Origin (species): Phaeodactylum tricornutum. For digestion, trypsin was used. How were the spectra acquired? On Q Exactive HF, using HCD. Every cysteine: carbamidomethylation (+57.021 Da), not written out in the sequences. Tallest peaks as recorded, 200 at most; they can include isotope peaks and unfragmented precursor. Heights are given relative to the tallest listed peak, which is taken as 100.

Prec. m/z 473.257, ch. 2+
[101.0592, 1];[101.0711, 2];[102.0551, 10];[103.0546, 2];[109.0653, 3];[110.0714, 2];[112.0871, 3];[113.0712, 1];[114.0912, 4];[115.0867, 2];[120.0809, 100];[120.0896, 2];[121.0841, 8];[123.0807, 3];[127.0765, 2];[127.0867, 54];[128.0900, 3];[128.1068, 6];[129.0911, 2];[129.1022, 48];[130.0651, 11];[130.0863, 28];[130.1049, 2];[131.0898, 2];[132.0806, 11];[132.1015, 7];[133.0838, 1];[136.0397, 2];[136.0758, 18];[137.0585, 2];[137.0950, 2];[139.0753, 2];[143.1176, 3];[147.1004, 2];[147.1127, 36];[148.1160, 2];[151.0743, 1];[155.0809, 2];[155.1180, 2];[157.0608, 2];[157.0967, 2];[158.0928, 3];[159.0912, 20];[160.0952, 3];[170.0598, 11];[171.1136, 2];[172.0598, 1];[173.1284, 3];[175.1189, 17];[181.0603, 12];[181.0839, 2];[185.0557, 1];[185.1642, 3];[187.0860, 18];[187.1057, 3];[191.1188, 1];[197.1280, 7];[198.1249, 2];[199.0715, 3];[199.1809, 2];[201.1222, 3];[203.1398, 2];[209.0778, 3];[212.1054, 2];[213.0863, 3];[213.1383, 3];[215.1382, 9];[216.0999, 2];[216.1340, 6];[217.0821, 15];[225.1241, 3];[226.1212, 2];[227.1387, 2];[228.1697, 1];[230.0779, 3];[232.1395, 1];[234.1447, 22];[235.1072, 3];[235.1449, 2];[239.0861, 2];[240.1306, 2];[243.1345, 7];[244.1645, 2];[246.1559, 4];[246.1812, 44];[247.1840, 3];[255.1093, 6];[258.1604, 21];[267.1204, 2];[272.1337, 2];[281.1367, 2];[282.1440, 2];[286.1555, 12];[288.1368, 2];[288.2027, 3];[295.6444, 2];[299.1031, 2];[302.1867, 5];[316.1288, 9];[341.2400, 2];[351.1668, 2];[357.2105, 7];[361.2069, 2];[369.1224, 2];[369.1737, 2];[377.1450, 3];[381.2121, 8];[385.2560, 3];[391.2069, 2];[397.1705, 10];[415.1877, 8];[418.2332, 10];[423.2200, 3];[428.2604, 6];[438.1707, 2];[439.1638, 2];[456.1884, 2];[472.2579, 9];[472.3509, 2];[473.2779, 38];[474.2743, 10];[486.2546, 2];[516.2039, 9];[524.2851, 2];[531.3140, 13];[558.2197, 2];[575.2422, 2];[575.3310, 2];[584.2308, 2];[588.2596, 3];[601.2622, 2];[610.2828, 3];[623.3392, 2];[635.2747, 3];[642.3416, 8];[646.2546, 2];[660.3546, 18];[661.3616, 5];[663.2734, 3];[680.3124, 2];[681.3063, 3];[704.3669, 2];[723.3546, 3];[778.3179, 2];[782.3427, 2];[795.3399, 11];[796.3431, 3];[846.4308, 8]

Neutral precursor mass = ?
Take the m/z, subtract 1.00728, multiply what remains by 2, and you get 944.499 Da.

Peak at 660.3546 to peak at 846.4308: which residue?
With a residue mass of 186.0793, tryptophan (W) matches the gap of 186.0762.

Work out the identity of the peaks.
147.1127 = y1 | 246.1812 = y2 | 361.2069 = y3 | 418.2332 = y4 | 531.3140 = y5 | 660.3546 = y6 | 846.4308 = y7 | 286.1555 = b2 | 129.1022 = y1-H2O | 130.0863 = y1-NH3 | 228.1697 = y2-H2O | 642.3416 = y6-H2O | 258.1604 = a2 | 102.0551 = immonium E | 159.0912 = immonium W | 130.1049 = y1-H2O iso1 | 131.0898 = y1-NH3 iso1 | 148.1160 = y1 iso1 | 160.0952 = immonium W iso1 | 247.1840 = y2 iso1 | 661.3616 = y6 iso1

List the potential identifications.
* VWELGDVK (confidence 99%)
Likely also present: DEDRFFNDFSK [z=3] - 234.1447 = y2 | 381.2121 = y3 | 516.2039 = b4 | 610.2828 = y5 | 663.2734 = b5